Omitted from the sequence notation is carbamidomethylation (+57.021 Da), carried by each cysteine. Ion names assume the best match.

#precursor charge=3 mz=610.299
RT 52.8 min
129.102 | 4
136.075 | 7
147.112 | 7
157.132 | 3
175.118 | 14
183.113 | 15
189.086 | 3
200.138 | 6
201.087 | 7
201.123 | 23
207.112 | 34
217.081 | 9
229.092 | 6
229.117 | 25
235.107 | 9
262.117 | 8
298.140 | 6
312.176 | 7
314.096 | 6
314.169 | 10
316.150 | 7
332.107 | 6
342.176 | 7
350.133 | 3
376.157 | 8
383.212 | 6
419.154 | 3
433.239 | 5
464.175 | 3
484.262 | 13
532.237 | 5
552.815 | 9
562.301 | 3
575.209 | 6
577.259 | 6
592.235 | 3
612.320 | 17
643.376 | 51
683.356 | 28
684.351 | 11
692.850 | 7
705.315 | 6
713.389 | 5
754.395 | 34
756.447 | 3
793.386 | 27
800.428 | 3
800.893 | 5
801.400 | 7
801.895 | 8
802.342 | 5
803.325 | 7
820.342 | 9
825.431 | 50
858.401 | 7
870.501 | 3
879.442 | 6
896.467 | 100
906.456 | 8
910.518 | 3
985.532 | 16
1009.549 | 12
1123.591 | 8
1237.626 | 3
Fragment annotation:
175.118,y1 +R
312.176,y2 +H
383.212,y3 +A
484.262,y4 +T
612.320,y5 +Q
683.356,y6 +A
342.176,y6(2+)
754.395,y7 +A
825.431,y8 +A
896.467,y9 +A
1009.549,y10 +I
1123.591,y11 +N
562.301,y11(2+)
1237.626,y12 +N
692.850,y13(2+) +F
800.893,y15(2+) +SE
858.401,y16(2+) +D
229.117,b2 +ID
316.150,b3 +S
820.342,b7
879.442,y9-NH3
684.351,y13-NH3(2+)
298.140,b3-H2O
802.342,b7-H2O
803.325,b7-NH3
201.123,a2
189.086,internal SE-CO
217.081,internal SE
229.092,internal NN
262.117,internal FN
314.096,internal DSE-H2O
332.107,internal DSE
376.157,internal FNN
801.400,y15(2+) iso1
801.895,y15(2+) iso2
Putative IDs:
  IDSEFNNIAAAAQTAHR, 90%
Chemical formula: C77H121N25O27; Theoretical neutral mass: 1827.8864 Da; Intensity explained: 64%; Backbone bonds with an ion: 16 of 16; Source protein: Uncharacterized protein (A0A7M7LJU2); Protein positions: 535-551; Protein's organism: Nasonia vitripennis; Stretches of unproven order: none

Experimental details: The origin of the sample is Nasonia vitripennis. The proteins underwent trypsin digestion. Instrument of acquisition: Q Exactive HF.